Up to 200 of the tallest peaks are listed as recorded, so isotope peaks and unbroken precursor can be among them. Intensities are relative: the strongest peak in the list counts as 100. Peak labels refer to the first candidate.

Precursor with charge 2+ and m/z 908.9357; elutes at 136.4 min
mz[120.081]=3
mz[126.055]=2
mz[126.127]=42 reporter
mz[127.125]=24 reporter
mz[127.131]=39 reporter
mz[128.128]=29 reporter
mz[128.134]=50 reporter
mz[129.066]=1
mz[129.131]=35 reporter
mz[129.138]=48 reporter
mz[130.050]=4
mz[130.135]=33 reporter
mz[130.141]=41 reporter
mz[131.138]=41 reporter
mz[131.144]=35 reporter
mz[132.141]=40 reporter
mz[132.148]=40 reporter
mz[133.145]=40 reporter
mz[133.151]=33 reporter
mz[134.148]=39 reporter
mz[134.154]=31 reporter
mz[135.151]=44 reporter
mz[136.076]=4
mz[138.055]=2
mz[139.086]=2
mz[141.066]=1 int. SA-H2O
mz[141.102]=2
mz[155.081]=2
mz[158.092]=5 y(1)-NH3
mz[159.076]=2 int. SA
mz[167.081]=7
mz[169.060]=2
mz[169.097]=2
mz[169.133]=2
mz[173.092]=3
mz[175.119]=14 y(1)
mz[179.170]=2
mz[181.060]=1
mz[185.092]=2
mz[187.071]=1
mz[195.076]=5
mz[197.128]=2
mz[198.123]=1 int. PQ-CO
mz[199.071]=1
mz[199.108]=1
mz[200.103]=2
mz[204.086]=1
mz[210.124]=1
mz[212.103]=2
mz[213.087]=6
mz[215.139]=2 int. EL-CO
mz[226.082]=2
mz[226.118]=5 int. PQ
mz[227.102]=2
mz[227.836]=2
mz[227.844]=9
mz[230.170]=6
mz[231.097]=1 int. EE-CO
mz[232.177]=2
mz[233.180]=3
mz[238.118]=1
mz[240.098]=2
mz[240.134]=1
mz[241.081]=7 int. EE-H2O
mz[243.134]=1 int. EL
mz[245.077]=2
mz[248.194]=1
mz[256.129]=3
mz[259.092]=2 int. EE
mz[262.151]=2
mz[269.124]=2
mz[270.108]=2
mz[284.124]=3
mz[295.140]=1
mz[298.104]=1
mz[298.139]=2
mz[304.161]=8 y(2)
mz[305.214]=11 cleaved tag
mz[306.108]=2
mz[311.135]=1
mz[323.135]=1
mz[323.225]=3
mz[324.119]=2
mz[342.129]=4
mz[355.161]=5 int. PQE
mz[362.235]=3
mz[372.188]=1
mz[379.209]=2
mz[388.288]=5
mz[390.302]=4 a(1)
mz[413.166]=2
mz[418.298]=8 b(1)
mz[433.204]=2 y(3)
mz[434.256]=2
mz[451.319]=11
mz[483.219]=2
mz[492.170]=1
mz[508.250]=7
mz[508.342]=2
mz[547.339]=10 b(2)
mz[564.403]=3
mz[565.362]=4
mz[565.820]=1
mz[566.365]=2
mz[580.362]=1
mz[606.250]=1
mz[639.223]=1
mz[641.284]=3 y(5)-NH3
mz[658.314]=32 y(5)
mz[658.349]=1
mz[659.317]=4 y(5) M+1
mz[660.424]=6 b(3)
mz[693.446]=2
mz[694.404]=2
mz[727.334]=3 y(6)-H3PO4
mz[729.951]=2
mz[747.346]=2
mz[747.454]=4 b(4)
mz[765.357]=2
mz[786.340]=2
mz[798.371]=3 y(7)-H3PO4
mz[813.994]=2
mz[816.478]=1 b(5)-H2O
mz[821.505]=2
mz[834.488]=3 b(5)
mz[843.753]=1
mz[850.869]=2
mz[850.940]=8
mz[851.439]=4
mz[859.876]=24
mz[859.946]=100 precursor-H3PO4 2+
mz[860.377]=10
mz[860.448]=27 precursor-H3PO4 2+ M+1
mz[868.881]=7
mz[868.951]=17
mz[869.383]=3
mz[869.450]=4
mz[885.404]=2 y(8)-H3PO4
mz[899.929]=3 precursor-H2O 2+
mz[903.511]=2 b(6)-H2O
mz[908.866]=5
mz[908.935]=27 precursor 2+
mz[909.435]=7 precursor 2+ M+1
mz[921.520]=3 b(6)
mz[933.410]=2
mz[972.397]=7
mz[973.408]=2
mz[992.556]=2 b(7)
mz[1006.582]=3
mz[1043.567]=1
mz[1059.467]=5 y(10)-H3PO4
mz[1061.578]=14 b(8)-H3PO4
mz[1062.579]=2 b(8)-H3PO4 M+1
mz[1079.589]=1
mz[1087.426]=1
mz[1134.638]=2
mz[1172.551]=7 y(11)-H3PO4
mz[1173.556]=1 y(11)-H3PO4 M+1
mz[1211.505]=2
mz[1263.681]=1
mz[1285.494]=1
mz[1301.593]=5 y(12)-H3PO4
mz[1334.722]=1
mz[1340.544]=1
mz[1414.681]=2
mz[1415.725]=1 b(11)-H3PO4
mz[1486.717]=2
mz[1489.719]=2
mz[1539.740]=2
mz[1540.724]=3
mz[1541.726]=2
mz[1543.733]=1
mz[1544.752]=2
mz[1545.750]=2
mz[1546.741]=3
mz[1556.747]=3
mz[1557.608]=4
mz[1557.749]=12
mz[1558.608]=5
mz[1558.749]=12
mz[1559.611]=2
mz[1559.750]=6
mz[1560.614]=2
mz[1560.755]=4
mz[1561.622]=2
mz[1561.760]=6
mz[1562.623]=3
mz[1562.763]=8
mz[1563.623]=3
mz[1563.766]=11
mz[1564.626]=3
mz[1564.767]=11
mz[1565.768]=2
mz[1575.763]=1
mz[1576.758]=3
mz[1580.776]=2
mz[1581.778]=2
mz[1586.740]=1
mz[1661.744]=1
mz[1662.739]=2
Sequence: (tmtpro)-LELSSSAS(ph)PQEER
How sure: very strong, 99%
Close rivals: none
Modified residues: a TMTpro tag on the N-terminus and phosphorylation on S8 | Elemental formula: C66[13C]7H123N18[15N]2O31P | Calculated monoisotopic mass: 1815.8576 Da | Matched intensity: 70% | Cleavages seen: 11 of 12 | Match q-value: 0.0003 | Source protein: Activating molecule in BECN1-regulated autophagy protein 1 (AMBRA1, Q9C0C7) | Position in protein: 632-644 | Protein's organism: Homo sapiens | Precursor neutral mass: 1815.857 Da | Order not shown by the fragments: P9-Q10

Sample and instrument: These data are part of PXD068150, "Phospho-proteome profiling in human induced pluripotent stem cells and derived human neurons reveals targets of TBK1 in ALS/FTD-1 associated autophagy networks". The sample derives from Homo sapiens. Recorded for this sample: method: TMTpro 18-plex, Orbitrap HCD MS2. Cleavage enzyme: trypsin. For these spectra the fragmentation method was HCD.